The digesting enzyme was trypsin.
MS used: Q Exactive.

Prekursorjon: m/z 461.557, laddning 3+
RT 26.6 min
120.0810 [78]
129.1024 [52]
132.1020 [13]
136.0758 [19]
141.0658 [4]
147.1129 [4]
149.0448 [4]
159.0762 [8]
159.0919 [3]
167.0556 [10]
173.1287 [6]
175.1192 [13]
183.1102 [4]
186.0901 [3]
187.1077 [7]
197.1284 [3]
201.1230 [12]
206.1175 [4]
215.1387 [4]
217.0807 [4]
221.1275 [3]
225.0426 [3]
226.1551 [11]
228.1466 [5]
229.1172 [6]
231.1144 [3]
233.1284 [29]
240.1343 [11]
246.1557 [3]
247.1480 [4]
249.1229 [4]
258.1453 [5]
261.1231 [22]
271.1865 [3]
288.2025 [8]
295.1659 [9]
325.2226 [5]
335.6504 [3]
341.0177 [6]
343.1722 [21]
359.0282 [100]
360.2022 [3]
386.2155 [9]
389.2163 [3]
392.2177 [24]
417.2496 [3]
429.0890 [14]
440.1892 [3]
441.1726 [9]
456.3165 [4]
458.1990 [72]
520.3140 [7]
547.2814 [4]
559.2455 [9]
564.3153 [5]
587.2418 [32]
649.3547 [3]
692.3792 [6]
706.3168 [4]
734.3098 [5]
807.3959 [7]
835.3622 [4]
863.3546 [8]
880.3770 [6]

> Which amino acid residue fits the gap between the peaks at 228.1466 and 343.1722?
gap=115.0256; residue=aspartate (D); residue mass=115.0269

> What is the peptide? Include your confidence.
- RADDEFEKPYL: confident

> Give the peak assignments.
120.0810	immonium F
458.1990	b4
587.2418	b5
233.1284	PY-CO internal
392.2177	y3
261.1231	PY internal
343.1722	b3
136.0758	immonium Y
132.1020	y1
226.1551	KP internal
240.1343	EK-H2O internal
559.2455	a5
295.1659	y2
441.1726	b4-NH3
863.3546	b7
520.3140	y4
258.1453	EK internal
228.1466	b2
734.3098	b6
835.3622	a7
706.3168	a6
649.3547	y5
389.2163	KPY internal
440.1892	b4-H2O

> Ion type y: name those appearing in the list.
y1, y2, y3, y4 and y5.